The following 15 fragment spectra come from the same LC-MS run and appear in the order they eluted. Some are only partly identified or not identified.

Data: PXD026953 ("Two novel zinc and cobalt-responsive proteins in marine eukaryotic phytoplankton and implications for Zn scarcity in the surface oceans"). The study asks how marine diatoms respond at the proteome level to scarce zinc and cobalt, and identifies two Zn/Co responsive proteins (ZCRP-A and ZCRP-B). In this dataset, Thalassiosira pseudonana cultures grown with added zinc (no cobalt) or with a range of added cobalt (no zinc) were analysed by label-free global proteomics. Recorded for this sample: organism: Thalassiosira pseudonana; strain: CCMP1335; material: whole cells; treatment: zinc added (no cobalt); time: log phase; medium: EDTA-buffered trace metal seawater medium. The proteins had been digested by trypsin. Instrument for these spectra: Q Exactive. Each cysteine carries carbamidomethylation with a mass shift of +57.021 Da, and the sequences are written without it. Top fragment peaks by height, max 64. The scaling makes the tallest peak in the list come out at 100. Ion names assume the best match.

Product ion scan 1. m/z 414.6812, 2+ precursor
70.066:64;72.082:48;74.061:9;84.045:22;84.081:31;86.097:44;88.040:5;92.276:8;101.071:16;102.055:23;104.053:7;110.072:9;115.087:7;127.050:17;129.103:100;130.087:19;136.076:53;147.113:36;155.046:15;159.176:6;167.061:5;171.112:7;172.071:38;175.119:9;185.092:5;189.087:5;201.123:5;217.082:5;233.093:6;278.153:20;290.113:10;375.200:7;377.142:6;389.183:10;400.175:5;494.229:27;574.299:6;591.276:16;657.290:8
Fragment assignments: immonium E-H2O (84.045), immonium K-NH3 (84.081), immonium E (102.055), immonium M (104.053), y1-H2O (129.103), y1-NH3 (130.087), immonium Y (136.076), y1 (147.113), b2-NH3 (155.046), b2 (172.071), y2 (278.153), y3-H2O (389.183), y4 (494.229), y5 (657.290)
Top hit: GNYSEMK (0.70); alternatively other (0.30)

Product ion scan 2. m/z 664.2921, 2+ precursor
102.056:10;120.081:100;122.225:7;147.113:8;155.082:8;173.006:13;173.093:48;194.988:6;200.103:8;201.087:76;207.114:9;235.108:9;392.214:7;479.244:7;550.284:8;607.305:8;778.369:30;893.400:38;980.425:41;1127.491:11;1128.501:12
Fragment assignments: none
Top hit: no peptide assigned

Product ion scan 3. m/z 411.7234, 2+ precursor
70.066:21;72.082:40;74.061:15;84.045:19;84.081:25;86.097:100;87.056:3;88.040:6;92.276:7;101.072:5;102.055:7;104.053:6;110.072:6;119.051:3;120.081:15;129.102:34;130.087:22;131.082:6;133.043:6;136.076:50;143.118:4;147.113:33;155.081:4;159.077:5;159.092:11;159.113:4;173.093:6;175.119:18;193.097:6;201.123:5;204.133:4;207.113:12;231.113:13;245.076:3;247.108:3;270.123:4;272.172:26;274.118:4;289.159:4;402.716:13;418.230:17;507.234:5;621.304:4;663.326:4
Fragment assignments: none
Top hit: none found

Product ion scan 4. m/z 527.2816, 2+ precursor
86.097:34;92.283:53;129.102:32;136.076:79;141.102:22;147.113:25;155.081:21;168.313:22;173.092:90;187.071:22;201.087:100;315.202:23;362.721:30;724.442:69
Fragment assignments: y1-H2O (129.102), y1 (147.113), a2 (173.092), b2 (201.087), y3 (315.202), y8 2+ (362.721), y8 (724.442)
Top hit: AEEPAAVAPAK (0.85); alternatively other (0.15)
Modified residues: none | Matched intensity: 59% | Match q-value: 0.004 | Order not shown by the fragments: A1-E2, P4-A8, P9-A10

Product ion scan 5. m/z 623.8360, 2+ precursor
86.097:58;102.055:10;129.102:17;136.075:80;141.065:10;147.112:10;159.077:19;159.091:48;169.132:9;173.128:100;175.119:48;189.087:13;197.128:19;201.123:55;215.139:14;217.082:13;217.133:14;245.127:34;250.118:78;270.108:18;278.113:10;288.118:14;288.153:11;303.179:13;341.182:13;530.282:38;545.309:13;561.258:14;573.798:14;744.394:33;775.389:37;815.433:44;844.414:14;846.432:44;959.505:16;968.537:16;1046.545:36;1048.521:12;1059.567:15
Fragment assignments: immonium L/I (86.097), immonium E (102.055), a2 (173.128), y1 (175.119), b2 (201.123), b3 (288.153), y2 (303.179), b4-H2O (341.182), y4 (561.258), y6 (775.389), y8 (959.505), y9 (1046.545)
Top hit: TVSALTLEEQR (0.90)
Modified residues: none | Matched intensity: 38% | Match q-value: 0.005 | Order not shown by the fragments: T1-V2, A4-L5, T6-L7

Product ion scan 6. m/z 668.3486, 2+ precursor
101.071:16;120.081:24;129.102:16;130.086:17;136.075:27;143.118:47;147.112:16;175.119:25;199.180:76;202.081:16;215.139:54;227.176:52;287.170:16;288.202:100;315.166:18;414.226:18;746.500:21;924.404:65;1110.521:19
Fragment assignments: none
Top hit: not identified

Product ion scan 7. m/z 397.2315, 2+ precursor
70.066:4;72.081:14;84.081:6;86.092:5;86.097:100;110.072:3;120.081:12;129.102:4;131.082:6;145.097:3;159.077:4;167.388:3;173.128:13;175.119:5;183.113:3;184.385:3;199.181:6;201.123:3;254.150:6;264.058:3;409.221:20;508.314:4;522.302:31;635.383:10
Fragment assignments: none
Top hit: no confident match

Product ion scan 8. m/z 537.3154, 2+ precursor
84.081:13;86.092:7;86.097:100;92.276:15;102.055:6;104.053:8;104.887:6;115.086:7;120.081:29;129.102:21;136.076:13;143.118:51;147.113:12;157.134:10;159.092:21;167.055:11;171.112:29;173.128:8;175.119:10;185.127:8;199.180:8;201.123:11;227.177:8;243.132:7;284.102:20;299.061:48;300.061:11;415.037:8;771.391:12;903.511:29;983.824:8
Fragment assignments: none
Top hit: no confident match

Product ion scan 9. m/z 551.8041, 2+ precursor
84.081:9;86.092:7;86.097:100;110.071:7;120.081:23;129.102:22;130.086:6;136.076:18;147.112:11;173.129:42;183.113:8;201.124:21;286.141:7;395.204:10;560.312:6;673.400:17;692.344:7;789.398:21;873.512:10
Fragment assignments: none
Top hit: no reliable match

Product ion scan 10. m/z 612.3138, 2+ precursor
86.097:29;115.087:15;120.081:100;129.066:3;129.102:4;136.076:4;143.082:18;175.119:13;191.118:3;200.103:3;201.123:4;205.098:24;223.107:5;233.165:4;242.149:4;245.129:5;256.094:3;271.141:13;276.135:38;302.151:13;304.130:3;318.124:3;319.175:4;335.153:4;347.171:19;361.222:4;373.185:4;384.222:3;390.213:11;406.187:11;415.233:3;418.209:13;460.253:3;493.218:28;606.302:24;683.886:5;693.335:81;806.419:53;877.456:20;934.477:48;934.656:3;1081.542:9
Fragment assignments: none
Top hit: no confident match

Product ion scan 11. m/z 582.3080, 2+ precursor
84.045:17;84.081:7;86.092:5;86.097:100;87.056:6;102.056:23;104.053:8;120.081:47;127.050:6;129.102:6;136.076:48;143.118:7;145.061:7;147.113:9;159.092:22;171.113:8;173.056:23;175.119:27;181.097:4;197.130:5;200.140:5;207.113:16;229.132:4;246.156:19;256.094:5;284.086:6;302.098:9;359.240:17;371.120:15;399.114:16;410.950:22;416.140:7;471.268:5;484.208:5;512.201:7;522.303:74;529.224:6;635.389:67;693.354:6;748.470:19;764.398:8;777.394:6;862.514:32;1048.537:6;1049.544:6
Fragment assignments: none
Top hit: no confident match

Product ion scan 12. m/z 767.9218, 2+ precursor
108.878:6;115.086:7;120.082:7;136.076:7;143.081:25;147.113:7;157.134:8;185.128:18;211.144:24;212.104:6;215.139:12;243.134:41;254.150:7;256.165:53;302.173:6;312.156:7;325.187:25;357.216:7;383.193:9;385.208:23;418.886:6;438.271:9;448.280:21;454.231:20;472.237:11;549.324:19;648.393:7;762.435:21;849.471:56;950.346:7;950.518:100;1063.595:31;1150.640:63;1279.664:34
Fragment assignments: none
Top hit: unassigned

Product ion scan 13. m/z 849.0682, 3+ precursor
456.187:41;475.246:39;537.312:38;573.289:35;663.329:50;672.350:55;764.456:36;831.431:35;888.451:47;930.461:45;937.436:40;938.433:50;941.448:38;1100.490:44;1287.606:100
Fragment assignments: internal PDGW (456.187), y4 (475.246), y6 (663.329), b7 (672.350), y8 (831.431), y9 (888.451), y18 2+ (937.436), b10 (941.448), y11-NH3 (1100.490), y13 (1287.606)
Top hit: VVSSDAIPDGWMGLDNGPASTAEQK (0.90)
Modified residues: none | Matched intensity: 71% | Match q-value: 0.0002 | Order not shown by the fragments: V1-I7, P8-G10, W11-M12, G13-N16, P18-A19, S20-T21, A22-K25

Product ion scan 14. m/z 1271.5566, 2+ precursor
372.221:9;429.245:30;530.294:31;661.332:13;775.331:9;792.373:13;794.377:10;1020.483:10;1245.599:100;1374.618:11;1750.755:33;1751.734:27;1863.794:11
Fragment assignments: y4 (372.221), y5 (429.245), y6 (530.294), y7 (661.332), b7-NH3 (775.331), b7 (792.373), y10 (1020.483), y13 (1245.599), y14 (1374.618), b16 (1750.755), y18 (1863.794)
Top hit: GICSNFLCDTEPGAEVMMTGPAGK (0.90)
Modified residues: only the fixed ones | Matched intensity: 88% | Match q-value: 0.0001 | Order not shown by the fragments: G1-F6, C8-T10, P12-A14, E15-V16, P21-K24

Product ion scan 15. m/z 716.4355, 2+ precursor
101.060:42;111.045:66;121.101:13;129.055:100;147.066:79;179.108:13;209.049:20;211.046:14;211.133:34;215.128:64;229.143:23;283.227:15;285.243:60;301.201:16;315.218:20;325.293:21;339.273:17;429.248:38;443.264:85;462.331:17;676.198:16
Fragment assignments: y4 (429.248)
Top hit: LIDVALKHLPNAK (0.50); alternatively other (0.50)